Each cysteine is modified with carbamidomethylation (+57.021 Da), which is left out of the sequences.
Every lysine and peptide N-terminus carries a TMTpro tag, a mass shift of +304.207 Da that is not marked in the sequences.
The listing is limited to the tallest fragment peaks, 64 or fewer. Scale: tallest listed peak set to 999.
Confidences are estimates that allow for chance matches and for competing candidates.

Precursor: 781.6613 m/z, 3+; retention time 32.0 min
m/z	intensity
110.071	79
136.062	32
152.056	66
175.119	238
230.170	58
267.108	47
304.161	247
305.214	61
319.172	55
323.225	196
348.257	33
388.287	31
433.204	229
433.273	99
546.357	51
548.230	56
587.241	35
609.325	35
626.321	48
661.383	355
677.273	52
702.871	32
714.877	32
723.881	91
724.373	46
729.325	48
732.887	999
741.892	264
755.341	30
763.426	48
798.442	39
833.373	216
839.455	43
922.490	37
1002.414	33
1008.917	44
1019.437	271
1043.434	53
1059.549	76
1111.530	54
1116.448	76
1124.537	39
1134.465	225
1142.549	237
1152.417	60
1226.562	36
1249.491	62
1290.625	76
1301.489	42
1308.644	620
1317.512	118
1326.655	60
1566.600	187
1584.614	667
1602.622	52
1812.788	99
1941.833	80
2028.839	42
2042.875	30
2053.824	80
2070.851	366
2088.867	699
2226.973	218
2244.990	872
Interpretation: QLDHES[Phospho]DDADREDEER (prob. 99%)
Modifications: phosphorylation on S6; Chemical formula: C83[13C]7H141N26[15N]2O43P; Calculated mass: 2341.9620 Da; Explained intensity: 35%; Bonds covered: 13 of 15; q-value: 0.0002
What each peak is: 110.07 immonium H; 175.12 y1; 304.16 y2; 305.21 cleaved tag; 433.20 y3; 433.27 b1; 546.36 b2; 548.23 y4; 661.38 b3; 677.27 y5; 798.44 b4; 833.37 y6; 1002.41 y8-NH3; 1019.44 y8; 1111.53 b7-H3PO4; 1116.45 y9-H2O; 1134.47 y9; 1226.56 b8-H3PO4; 1249.49 y10; 1584.61 y13-H3PO4; 1812.79 b13-H3PO4; 1941.83 b14-H3PO4

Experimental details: Derived from Mus musculus. Experimental condition: material: chondrocytes; extract: phosphopeptide enriched (Fe-NTA); fraction: 09. The peptides result from digestion with trypsin. MS used: Orbitrap Fusion Lumos.